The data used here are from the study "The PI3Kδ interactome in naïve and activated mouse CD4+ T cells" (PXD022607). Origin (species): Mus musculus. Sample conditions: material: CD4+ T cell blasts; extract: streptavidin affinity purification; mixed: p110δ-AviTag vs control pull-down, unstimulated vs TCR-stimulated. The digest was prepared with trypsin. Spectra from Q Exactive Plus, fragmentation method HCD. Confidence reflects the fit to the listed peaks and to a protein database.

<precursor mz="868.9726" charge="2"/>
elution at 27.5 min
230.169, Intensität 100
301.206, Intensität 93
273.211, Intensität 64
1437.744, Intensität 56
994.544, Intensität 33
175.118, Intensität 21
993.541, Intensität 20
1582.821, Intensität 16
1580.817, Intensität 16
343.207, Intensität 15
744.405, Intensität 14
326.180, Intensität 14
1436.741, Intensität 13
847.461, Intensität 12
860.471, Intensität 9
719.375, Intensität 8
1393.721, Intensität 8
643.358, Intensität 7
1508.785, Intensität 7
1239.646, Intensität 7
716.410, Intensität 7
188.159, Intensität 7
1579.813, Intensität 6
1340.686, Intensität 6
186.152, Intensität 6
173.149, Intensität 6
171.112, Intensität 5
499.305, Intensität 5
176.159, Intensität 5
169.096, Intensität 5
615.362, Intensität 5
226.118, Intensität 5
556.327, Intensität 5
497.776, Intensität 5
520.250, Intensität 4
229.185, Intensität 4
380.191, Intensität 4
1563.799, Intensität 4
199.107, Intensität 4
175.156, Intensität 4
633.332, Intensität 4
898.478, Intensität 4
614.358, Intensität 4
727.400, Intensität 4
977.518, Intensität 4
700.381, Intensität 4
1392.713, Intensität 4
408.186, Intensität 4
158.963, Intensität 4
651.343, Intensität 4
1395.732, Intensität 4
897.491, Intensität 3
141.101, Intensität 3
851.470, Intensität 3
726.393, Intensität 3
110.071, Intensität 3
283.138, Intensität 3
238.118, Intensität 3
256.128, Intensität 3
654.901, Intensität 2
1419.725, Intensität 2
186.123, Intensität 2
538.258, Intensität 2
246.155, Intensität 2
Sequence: (tmt)-APTGSTPGPQGTLPAR
Chance of being right: 0.99
Modified residues: a TMT 6/10/11-plex tag on the N-terminus
Calculated mass: 1735.9420 Da
Mass error: -6.5 ppm
Intensity explained: 62%
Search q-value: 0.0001
Source protein: Death-inducer obliterator 1 (Dido1, Q8C9B9)
Observed mass: 1735.931 Da
Annotation: 141.10 -> int PA-CO, 169.10 -> int PA, 171.11 -> int PT-CO, 175.12 -> y1, 199.11 -> int PT, 226.12 -> int PQ, 230.17 -> cleaved tag, 238.12 -> int PTG-H2O, 246.16 -> y2, 256.13 -> int PTG, 273.21 -> a1, 283.14 -> int GPQ, 301.21 -> b1, 326.18 -> y3-NH3, 343.21 -> y3, 380.19 -> int PGPQ, 499.31 -> b3, 538.26 -> int PGPQGT, 556.33 -> b4, 614.36 -> y6, 615.36 -> a5, 643.36 -> b5, 716.41 -> a6, 726.39 -> b6-H2O, 744.41 -> b6, 898.48 -> b8, 977.52 -> b9-H2O, 993.54 -> y10, 1419.73 -> y15-NH3, 1436.74 -> y15